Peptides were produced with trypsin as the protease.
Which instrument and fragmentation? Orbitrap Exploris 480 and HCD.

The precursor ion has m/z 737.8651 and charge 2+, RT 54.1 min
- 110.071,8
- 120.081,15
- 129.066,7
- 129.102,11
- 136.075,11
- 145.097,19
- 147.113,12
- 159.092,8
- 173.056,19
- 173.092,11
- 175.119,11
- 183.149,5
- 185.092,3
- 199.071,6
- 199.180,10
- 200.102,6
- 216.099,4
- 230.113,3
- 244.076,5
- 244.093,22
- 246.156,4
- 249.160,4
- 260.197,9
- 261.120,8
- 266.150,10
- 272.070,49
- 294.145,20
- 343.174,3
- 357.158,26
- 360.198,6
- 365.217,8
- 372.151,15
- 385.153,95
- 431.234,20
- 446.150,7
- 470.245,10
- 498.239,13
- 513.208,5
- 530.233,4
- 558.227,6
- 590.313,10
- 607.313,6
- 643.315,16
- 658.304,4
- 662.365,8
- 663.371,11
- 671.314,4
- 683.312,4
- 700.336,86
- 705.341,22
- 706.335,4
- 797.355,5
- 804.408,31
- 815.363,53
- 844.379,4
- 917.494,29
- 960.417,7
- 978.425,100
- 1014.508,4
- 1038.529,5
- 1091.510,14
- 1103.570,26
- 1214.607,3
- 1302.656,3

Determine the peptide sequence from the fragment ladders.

The neutral mass calculated from the precursor m/z 737.8651 and charge 2+ is 1473.716 Da.

The y ions, taken from the C-terminus, build up from water plus a proton (19.018):
y1 147.113: +128.095 = K
y2 260.197: +113.084 = L/I
y(n) 590.313: +330.116 = unidentified residues
y(n) 705.341: +115.028 = D
y(n) 804.408: +99.067 = V
y(n) 917.494: +113.086 = L/I
y(n) 1103.570: +186.076 = W
y(n) 1302.656: +199.086 = tentatively A + Q, order unknown
Delta (MH+ - last y): 172.07 = tentatively A + T, or D + G, order unknown

b ions, from the N-terminus, starting at a proton (1.007):
b2 173.056: +172.049 = tentatively D + G, order unknown
b3 244.093: +71.037 = A
b4 372.151: +128.058 = Q
b5 558.227: +186.076 = W
b6 671.314: +113.087 = L/I

The steps fix <gap 172.049>AQWLVD<gap 330.116>LK, where a mass stands for residues that they leave open. L is written for L/I.

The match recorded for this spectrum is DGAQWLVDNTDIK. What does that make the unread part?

- DG: calculated 172.048, observed 172.049
- NTD: calculated 330.118, observed 330.116
Whole peptide: calculated 1473.710 Da, measured 1473.716.

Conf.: high
Matched peaks: [(147.113, "y1"), (260.197, "y2"), (590.313, "y5"), (705.341, "y6"), (804.408, "y7"), (917.494, "y8"), (1103.570, "y9"), (1302.656, "y11"), (173.056, "b2"), (244.093, "b3"), (372.151, "b4"), (558.227, "b5"), (671.314, "b6"), (129.102, "y1-H2O"), (1214.607, "y10-NH3"), (607.313, "y10-H2O 2+"), (216.099, "a3"), (530.233, "a5"), (643.315, "a6"), (446.150, "int DNTD"), (159.092, "immonium W")]